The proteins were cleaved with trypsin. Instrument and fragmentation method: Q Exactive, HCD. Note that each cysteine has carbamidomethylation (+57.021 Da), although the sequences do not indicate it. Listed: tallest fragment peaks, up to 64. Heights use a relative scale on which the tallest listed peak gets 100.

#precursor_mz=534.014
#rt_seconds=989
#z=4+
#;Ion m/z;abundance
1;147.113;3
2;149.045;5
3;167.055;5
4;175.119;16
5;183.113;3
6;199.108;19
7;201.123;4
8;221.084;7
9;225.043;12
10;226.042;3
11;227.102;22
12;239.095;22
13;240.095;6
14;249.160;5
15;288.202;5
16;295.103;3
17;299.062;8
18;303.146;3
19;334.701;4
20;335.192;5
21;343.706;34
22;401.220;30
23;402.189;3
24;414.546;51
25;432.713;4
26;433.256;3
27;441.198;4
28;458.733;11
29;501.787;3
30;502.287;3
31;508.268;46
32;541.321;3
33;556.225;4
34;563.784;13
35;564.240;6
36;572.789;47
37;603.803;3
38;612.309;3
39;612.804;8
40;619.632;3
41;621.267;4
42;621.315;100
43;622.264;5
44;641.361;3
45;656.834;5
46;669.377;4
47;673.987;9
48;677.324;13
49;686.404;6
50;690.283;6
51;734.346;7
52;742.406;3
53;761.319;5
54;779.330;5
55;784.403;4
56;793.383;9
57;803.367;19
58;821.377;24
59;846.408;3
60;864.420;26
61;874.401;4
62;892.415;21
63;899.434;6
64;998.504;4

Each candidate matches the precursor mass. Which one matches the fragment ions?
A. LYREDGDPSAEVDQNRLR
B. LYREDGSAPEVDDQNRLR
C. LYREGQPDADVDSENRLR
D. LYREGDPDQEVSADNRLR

Which one? B, LYREDGSAPEVDDQNRLR. Number of matched b and y ions: 10 for A, 18 for B, 5 for C and 6 for D.

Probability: 99%
Ions assigned: 175.119: y1; 199.108: internal PE-CO; 227.102: internal PE; 249.160: a2; 288.202: y2; 335.192: y5-NH3++; 343.706: y5++; 401.220: y6++; 402.189: b7-H2O++; 414.546: y10+++; 433.256: b3; 441.198: internal PEVD; 458.733: y7++; 508.268: y8++; 541.321: y4-NH3; 556.225: internal PEVDD; 563.784: y9-H2O++; 564.240: internal YRED; 572.789: y9++; 612.309: y10-H2O++; 612.804: y10-NH3++; 619.632: y16+++; 621.315: y10++; 656.834: y11++; 669.377: y5-NH3; 673.987: y17+++; 677.324: b5; 686.404: y5; 734.346: b6; 784.403: y6-NH3; 793.383: a7; 803.367: b7-H2O; 821.377: b7; 864.420: a8; 874.401: b8-H2O; 892.415: b8; 899.434: y7-NH3; 998.504: y8-NH3